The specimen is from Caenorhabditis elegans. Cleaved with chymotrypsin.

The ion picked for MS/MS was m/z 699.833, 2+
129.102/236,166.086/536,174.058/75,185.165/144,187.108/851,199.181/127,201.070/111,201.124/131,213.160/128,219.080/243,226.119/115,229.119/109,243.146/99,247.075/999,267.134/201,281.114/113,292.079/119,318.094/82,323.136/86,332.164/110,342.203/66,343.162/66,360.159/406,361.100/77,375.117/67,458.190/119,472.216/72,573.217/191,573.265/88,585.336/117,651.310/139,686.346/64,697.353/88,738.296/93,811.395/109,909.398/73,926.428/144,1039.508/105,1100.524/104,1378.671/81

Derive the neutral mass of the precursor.
Evaluating 2 × (m/z − 1.00728) gives 1397.651 Da.

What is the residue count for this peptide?
Residues: 12.

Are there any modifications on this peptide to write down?
No, nothing to report.

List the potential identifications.
MDIIDNKNTSTF, probability 99%

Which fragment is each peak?
247.075	b2
166.086	y1
360.159	b3
219.080	a2
267.134	y2
926.428	y8
201.124	DI-28 internal
332.164	a3
811.395	y7
229.119	DI internal
1039.508	y9
243.146	NK internal
697.353	y6
909.398	y8-17
472.216	DNKN internal
343.162	IDN internal
342.203	DII internal